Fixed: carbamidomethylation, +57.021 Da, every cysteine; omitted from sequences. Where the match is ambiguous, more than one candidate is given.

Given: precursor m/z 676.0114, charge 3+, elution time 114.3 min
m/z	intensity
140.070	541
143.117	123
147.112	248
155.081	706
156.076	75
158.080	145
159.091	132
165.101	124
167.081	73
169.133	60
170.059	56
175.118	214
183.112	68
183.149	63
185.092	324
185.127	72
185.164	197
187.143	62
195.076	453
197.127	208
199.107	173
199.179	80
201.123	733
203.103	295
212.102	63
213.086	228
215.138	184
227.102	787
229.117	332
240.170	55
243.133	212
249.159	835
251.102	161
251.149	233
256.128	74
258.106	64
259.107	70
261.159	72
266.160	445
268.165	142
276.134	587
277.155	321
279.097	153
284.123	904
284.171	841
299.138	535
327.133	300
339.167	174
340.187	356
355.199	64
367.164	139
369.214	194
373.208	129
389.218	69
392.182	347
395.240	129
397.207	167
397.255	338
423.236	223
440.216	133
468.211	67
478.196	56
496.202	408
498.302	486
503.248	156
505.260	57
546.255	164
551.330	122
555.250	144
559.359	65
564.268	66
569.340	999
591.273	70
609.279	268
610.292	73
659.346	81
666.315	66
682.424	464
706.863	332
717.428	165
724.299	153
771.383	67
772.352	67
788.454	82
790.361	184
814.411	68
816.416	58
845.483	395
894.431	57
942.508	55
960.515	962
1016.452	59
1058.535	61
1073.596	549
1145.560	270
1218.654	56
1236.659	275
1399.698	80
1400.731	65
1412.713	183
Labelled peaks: 147.112 y1, 284.171 y2, 397.255 y3, 498.302 y4, 569.340 y5, 682.424 y6, 845.483 y7, 960.515 y8, 1073.596 y9, 1236.659 y10, 790.361 b7, 266.160 y2-H2O, 551.330 y5-H2O, 942.508 y8-H2O, 1218.654 y10-H2O, 213.086 b2-H2O, 367.164 b4-H2O, 496.202 b5-H2O, 772.352 b7-H2O, 203.103 a2, 256.128 TGP internal, 284.123 GPE internal, 340.187 PEL internal, 392.182 YID internal, 397.207 GPEL internal, 423.236 ATLH internal, 440.216 LYY internal, 503.248 PELY internal, 666.315 PELYY internal
Matches:
#1 ETGPELYYIDYIATLHK, 0.99
Modified residues: none; Theoretical neutral mass: 2025.0095 Da; Error: +1.4 ppm; Backbone bonds with an ion: 10 of 16; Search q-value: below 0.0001; Measured neutral mass: 2025.012 Da; Order not shown by the fragments: E1-Y7

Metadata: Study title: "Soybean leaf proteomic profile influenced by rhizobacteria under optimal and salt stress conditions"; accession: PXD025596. Sampled organism(s): Glycine max. Sample conditions: material: leaf; setting: growth chamber, vermiculite; time: 28 days after planting. enzyme=trypsin. Acquisition was done on Q Exactive HF.